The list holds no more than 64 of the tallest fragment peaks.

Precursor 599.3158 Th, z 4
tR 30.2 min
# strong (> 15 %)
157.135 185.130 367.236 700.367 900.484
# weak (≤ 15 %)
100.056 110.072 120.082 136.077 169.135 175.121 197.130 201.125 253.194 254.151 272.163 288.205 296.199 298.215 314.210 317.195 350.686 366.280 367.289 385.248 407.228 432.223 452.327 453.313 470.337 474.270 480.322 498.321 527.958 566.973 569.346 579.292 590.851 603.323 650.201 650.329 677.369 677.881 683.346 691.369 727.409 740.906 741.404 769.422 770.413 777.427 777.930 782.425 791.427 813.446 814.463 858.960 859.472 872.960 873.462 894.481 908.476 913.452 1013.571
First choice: RVEIAPGFRPEEVTYAFDAAR, 90%
Formula: C108H164N30O32
Calculated monoisotopic mass: 2393.2128 Da
Matched intensity: 27%
Source protein: biotin carboxylase (C3Y92_14710, A0A4P6HSN2)
Observed mass: 2393.234 Da
Order not shown by the fragments: R1-A5, P6-E12
Matched peaks: 175.121 y1, 317.195 y3, 432.223 y4, 579.292 y5, 650.329 y6, 913.452 y16^2+, 569.346 b5, 691.369 b12^2+, 740.906 b13^2+, 791.427 b14^2+, 527.958 b14^3+, 872.960 b15^2+, 908.476 b16^2+, 782.425 b14-18^2+, 120.082 imm F, 136.077 imm Y, 741.404 b13^2+ isotope, 873.462 b15^2+ isotope
Likely interfering peptide: ALLSLPEGELR [z=2] - 185.130 b2, 288.205 y2, 298.215 b3, 385.248 b4, 474.270 y4, 700.367 y6, 813.446 y7, 900.484 y8, 1013.571 y9

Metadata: Recorded for this sample: material: cells; genotype: wild type; treatment: electron donor: ethanol; dose: 20 mM; medium: sulfate basal medium with cobalt and vitamin B12; time: mid-exponential phase. Protease for the digest: trypsin. Spectra from Orbitrap Exploris 480, fragmentation method HCD.